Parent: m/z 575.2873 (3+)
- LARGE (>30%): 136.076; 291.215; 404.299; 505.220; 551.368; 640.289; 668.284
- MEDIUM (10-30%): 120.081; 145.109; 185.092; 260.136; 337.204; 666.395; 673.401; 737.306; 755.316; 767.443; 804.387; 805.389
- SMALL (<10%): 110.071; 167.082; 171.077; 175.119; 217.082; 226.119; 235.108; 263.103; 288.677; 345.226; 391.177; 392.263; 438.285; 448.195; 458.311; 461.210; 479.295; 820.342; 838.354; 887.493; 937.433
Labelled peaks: 291.215: y1 +K[iTRAQ4plex], 404.299: y2 +I, 551.368: y3 +F, 666.395: y4 +D, 767.443: y5 +T, 260.136: b1 +[iTRAQ4plex]-D, 391.177: b2 +M, 448.195: b3 +G, 505.220: b4 +G, 668.284: b5 +Y, 755.316: b6 +S, 737.306: b6-H2O, 838.354: b7-H2O, 640.289: a5, 217.082: int(TD), 235.108: int(DF-CO), 263.103: int(DF), 120.081: immonium F, 136.076: immonium Y, 145.109: whole tag
Matches:
1. [iTRAQ4plex]-DMGGYSTTTDFIK[iTRAQ4plex], 99%
Formula: C70[13C]6H118N16[15N]2O25S; Calculated monoisotopic mass: 1722.8378 Da; Precursor error: +1.3 ppm; Protein's organism: Mus musculus; Observed mass: 1722.840 Da; Order taken from the database: none

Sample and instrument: Taxonomy: Mus musculus. Conditions of this sample: material: sperm; itraq mix: Cmtm4 knockout and wild type. enzyme=trypsin. Data were collected on Q Exactive.